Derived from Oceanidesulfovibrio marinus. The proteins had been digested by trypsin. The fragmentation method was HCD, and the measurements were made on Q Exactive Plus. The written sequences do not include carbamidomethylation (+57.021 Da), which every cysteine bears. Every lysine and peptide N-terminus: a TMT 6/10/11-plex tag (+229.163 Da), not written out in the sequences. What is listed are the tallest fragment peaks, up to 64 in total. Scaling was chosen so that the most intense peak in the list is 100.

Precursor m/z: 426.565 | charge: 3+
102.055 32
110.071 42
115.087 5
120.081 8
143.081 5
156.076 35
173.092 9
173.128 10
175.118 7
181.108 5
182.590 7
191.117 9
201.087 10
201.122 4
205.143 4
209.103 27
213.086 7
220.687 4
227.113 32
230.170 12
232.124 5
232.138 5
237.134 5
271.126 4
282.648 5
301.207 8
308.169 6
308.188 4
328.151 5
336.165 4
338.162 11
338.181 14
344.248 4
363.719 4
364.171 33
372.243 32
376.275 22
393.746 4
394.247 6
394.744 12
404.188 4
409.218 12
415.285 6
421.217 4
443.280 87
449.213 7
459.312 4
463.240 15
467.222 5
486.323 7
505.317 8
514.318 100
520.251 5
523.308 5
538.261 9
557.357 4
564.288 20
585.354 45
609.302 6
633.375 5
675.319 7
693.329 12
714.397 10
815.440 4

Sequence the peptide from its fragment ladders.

With m/z 426.565 and charge 3+, the precursor has a neutral mass of 1276.673 Da.

We read the y series from the C-terminus, starting from water plus a proton (19.018):
y1 156.076: +137.058 = H
y2 227.113: +71.037 = A
y3 364.171: +137.058 = H
y4 463.240: +99.069 = V
y5 564.288: +101.048 = T
y6 693.329: +129.041 = E
Step from the final y ion to the whole peptide (MH+): 584.35 = unidentified residues

Start at 1.007 (a proton) and follow the b series from the N-terminus:
b1 301.207: +300.200 = A with the terminal +229.16
b2 372.243: +71.036 = A
b3 443.280: +71.037 = A
b4 514.318: +71.038 = A
b5 585.354: +71.036 = A
b6 714.397: +129.043 = E
b7 815.440: +101.043 = T

The peptide AAAAAETVHAH is the match, with a theoretical mass of 1276.673 Da.

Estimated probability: 0.99
Fragment annotation: b4 514.318 | b3 443.280 | b5 585.354 | immonium H 110.071 | y1 156.076 | y3 364.171 | y2 227.113 | immonium E 102.055 | b2 372.243 | y2-H2O 209.103 | y5 564.288 | y4 463.240 | int. TVH 338.181 | y6 693.329 | intact tag 230.170 | int. TVHA 409.218 | y6-H2O^2+ 338.162 | b6 714.397 | int. AE 201.087 | int. TV-CO 173.128 | int. AE-CO 173.092 | b1 301.207 | a4 486.323 | y3^2+ 182.590 | y6-H2O 675.319 | int. VHA 308.169 | a3 415.285 | y4^2+ 232.124 | int. VH 237.134 | y5^2+ 282.648 | int. AA-CO 115.087 | int. AA 143.081 | int. ETVH 467.222 | a2 344.248 | int. TV 201.122 | a5 557.357 | b7 815.440